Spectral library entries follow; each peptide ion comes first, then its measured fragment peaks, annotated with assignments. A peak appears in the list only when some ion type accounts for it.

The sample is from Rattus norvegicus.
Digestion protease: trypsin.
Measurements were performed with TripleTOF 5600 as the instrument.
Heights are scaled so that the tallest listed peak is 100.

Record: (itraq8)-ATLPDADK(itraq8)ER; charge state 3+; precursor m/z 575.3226
```text
(158.092, 29%) "y1-NH3"
(175.119, 86%) "y1"
(286.155, 26%) "y2-H2O"
(287.139, 36%) "y2-NH3"
(304.161, 100%) "y2"
(376.255, 23%) "b1"
(399.153, 16%) "internal PDAD"
(459.284, 29%) "b2-H2O"
(477.296, 23%) "b2"
(567.802, 18%) "y7++"
(802.461, 18%) "b5"
```
Est. probability: 0.90
Not ruled out: (itraq8)-ATLPDAK(itraq8)DER, 0.10

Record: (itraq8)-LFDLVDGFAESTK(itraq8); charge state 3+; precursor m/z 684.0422
```text
(201.083, 15%) "internal AE"
(305.212, 26%) "intact tag"
(376.184, 10%) "internal FDL"
(390.301, 18%) "a1"
(418.295, 55%) "b1"
(451.309, 39%) "y1"
(552.355, 29%) "y2"
(565.353, 20%) "b2"
(639.388, 29%) "y3"
(680.390, 100%) "b3"
(750.420, 20%) "y4-H2O"
(768.432, 15%) "y4"
(793.463, 46%) "b4"
(839.489, 10%) "y5"
(892.528, 20%) "b5"
(1007.583, 18%) "b6"
(1064.583, 29%) "b7"
(1211.646, 17%) "b8"
```
Est. probability: 0.99

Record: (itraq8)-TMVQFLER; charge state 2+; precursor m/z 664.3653
```text
(158.093, 29%) "y1-NH3"
(175.121, 100%) "y1"
(287.136, 26%) "y2-NH3"
(304.155, 20%) "y2"
(400.214, 21%) "y3-NH3"
(406.259, 55%) "b1"
(537.298, 80%) "b2"
(547.282, 22%) "y4-NH3"
(564.309, 25%) "y4"
(636.374, 21%) "b3"
(764.414, 26%) "b4"
(791.436, 26%) "y6"
(922.471, 34%) "y7"
```
Est. probability: 0.99

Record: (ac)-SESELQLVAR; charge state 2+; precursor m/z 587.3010
```text
(101.071, 13%) "Q immonium"
(102.054, 54%) "a1"
(130.050, 38%) "b1"
(175.119, 60%) "y1"
(199.069, 86%) "internal ES-H2O"
(214.153, 16%) "internal LQ-CO"
(217.083, 29%) "internal ES"
(229.127, 32%) "y2-NH3"
(241.082, 54%) "b2-H2O"
(242.149, 49%) "internal LQ"
(246.156, 52%) "y2"
(259.093, 23%) "b2"
(328.114, 65%) "b3-H2O"
(345.221, 43%) "y3"
(346.128, 20%) "b3"
(355.232, 16%) "internal LQL"
(457.154, 29%) "b4-H2O"
(458.303, 63%) "y4"
(475.163, 29%) "b4"
(569.331, 18%) "y5-NH3"
(699.442, 100%) "y6"
(828.502, 36%) "y7"
(915.508, 48%) "y8"
```
Est. probability: 0.99

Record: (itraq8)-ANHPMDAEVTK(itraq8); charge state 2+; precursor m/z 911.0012
```text
(330.168, 10%) "internal EVT"
(348.248, 13%) "a1"
(376.253, 64%) "b1"
(415.168, 21%) "internal PMDA"
(451.314, 26%) "y1"
(462.293, 24%) "a2"
(490.291, 100%) "b2"
(552.359, 26%) "y2"
(599.371, 26%) "a3"
(610.317, 10%) "b3-NH3"
(627.360, 35%) "b3"
(651.422, 28%) "y3"
(851.519, 13%) "y5"
(970.485, 13%) "b6"
(1170.565, 16%) "b8"
(1194.647, 23%) "y8"
```
Est. probability: 0.99